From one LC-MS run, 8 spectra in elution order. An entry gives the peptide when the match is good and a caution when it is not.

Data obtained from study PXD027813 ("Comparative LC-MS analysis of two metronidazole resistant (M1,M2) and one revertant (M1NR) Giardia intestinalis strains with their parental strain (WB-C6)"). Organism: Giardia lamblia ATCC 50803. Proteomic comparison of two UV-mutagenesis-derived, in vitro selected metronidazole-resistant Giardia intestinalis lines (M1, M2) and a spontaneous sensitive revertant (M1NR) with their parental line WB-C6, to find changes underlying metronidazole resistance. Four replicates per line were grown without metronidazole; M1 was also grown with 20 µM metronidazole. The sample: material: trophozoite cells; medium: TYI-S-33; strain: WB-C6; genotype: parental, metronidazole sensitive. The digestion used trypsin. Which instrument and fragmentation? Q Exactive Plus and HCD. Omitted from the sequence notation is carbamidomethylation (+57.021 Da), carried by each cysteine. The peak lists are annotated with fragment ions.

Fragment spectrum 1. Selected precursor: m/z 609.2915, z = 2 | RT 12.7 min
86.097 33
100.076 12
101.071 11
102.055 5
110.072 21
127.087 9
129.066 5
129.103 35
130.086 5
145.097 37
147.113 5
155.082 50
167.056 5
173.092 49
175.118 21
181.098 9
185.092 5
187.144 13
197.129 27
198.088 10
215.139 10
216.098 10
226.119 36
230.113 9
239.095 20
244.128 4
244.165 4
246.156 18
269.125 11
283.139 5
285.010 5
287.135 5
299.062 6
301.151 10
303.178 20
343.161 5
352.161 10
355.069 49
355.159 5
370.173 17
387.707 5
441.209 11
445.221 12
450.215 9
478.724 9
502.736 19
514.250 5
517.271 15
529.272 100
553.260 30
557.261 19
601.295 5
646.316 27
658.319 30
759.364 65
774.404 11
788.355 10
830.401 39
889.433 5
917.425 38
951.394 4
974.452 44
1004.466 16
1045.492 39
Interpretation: no confident match
Measured neutral mass: 1216.568 Da

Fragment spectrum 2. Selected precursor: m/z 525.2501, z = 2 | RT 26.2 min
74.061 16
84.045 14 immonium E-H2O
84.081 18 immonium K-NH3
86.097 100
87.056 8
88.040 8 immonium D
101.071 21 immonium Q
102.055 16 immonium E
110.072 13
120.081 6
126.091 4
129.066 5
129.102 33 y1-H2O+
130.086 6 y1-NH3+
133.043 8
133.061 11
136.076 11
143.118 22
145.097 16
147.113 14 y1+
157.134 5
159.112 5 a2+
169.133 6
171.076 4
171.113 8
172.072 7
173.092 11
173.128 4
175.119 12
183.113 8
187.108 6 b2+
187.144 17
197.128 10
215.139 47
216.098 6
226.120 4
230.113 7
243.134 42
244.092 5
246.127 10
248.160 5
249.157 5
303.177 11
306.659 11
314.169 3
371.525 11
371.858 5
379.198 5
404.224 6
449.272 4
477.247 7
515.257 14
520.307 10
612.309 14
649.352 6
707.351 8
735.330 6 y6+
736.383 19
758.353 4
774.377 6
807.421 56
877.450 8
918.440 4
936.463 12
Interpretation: VSQWEDASK
Probability: 55%
Alternative assignments: nothing close
Measured neutral mass: 1048.486 Da

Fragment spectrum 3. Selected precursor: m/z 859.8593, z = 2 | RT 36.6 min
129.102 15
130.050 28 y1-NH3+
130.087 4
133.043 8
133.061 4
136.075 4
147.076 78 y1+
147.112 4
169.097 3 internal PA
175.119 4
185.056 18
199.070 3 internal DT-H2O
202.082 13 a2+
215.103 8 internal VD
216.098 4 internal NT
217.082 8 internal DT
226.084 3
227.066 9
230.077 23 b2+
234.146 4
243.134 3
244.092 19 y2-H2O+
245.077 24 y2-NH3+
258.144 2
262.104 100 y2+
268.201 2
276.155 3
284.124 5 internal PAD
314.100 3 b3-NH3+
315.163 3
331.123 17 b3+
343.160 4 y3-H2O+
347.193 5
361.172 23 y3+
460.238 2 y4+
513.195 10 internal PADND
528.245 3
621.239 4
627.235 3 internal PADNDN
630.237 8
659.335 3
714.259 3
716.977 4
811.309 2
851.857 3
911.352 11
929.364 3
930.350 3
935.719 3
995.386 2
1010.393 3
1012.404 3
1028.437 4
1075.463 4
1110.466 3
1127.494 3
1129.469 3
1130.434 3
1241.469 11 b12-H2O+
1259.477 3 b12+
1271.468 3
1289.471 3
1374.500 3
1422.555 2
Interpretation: NDTPADNDNSNTVVDQ
Probability: 90%
Alternative assignments: nothing close
Formula: C66H103N21O33
Theoretical neutral mass: 1717.7027 Da
Precursor mass error: +0.8 ppm
Measured neutral mass: 1717.704 Da

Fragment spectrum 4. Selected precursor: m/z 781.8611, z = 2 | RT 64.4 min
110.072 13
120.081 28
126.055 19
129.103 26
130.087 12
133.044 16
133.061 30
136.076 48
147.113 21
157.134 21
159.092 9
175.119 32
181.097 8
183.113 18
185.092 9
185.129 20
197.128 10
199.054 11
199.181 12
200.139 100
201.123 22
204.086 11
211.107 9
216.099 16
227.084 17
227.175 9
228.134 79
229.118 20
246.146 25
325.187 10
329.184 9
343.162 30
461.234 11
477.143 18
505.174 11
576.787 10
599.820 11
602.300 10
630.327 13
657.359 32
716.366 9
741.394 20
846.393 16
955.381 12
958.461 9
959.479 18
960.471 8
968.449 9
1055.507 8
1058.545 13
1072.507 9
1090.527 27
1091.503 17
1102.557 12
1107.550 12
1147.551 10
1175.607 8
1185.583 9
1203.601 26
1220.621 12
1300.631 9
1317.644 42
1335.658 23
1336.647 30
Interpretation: no peptide assigned
Measured neutral mass: 1561.708 Da

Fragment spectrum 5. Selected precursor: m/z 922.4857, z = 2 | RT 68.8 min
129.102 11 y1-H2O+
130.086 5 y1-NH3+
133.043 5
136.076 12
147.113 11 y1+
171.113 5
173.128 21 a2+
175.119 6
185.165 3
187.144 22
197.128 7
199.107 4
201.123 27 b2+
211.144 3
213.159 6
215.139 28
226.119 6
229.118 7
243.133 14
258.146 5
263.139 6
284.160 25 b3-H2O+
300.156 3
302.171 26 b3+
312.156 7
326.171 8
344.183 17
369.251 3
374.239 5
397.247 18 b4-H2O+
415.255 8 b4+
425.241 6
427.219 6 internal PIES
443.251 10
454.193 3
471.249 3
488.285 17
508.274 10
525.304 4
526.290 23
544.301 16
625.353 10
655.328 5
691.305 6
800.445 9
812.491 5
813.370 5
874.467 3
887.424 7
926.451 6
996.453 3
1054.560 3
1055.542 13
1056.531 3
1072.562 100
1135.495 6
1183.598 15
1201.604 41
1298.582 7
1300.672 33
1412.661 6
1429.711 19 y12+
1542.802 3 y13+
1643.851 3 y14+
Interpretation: SITLHM[+15.9949]QTKQPIESSK
Probability: 45%
Alternative assignments: nothing close
Measured neutral mass: 1842.957 Da

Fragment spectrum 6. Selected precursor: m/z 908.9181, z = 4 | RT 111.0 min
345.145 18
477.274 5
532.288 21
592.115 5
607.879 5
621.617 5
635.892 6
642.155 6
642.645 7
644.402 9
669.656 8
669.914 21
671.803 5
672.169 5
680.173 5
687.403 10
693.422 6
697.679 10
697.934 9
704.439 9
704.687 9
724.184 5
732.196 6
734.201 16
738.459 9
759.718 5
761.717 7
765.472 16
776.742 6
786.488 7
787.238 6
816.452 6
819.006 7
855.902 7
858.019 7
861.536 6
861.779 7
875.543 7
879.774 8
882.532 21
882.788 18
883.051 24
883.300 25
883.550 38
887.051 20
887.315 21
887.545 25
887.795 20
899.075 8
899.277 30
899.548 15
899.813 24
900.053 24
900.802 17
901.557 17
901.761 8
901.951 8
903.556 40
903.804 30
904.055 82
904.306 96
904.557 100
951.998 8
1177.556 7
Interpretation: no confident match
Measured neutral mass: 3631.643 Da

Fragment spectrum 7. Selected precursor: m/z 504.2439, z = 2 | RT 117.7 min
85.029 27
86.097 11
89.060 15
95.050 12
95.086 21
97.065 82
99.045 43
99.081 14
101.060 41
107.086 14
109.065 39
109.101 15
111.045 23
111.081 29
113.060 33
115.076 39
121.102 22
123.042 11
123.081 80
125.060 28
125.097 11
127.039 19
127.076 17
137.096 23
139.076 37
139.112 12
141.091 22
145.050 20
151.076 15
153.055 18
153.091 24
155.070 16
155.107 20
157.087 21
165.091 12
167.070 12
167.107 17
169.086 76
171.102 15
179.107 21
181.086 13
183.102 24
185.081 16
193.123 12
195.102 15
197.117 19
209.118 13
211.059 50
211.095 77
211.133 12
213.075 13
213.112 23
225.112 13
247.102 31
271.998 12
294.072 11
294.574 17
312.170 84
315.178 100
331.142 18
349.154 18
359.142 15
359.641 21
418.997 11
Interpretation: unassigned
Measured neutral mass: 1006.473 Da

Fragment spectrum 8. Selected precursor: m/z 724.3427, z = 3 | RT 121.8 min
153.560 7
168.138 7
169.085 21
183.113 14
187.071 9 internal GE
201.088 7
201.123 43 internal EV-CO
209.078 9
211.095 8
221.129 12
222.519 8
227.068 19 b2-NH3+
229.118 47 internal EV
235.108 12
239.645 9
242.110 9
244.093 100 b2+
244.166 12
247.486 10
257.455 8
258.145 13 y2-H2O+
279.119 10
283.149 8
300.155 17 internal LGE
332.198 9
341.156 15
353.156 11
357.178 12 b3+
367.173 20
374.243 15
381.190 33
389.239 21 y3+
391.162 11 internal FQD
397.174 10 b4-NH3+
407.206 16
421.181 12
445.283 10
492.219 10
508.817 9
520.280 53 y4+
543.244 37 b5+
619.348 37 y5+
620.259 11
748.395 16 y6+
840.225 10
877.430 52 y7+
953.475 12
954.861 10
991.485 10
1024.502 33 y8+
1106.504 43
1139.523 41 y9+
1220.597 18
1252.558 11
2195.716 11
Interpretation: DQLGEITFQDFEEVMIEK
Probability: 99%
Alternative assignments: nothing close
Formula: C96H147N21O34S
Theoretical neutral mass: 2170.0140 Da
Precursor mass error: -3.6 ppm
Measured neutral mass: 2170.006 Da